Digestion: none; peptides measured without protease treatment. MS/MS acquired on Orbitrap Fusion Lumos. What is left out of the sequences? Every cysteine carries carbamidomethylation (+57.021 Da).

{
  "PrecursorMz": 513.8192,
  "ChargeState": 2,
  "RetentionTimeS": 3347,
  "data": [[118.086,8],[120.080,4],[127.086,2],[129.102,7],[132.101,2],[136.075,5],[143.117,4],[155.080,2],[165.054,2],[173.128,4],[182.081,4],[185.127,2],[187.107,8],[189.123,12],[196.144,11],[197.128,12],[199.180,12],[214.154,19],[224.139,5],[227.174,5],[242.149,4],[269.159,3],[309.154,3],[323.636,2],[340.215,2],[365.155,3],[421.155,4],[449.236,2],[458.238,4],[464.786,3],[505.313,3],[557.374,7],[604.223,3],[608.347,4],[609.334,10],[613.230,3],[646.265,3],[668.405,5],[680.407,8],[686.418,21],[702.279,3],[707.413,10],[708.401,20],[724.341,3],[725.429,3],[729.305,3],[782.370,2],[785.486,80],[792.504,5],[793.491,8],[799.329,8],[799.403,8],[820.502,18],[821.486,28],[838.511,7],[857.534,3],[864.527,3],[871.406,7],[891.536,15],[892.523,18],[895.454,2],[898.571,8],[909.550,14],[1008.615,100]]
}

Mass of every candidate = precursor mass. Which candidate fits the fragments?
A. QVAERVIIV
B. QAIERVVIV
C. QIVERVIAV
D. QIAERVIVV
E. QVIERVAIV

Answer: C, QIVERVIAV. Compare the matched b and y ions: 3 for A, 3 for B, 10 for C, 5 for D and 6 for E.

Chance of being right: 99%
Fragment annotation: 118.086 = y1, 189.123 = y2, 557.374 = y5, 686.418 = y6, 785.486 = y7, 898.571 = y8, 242.149 = b2, 725.429 = b6, 838.511 = b7, 909.550 = b8, 668.405 = y6-H2O, 224.139 = b2-H2O, 608.347 = b5-H2O, 609.334 = b5-NH3, 707.413 = b6-H2O, 708.401 = b6-NH3, 820.502 = b7-H2O, 821.486 = b7-NH3, 891.536 = b8-H2O, 892.523 = b8-NH3, 214.154 = a2, 185.127 = internal IA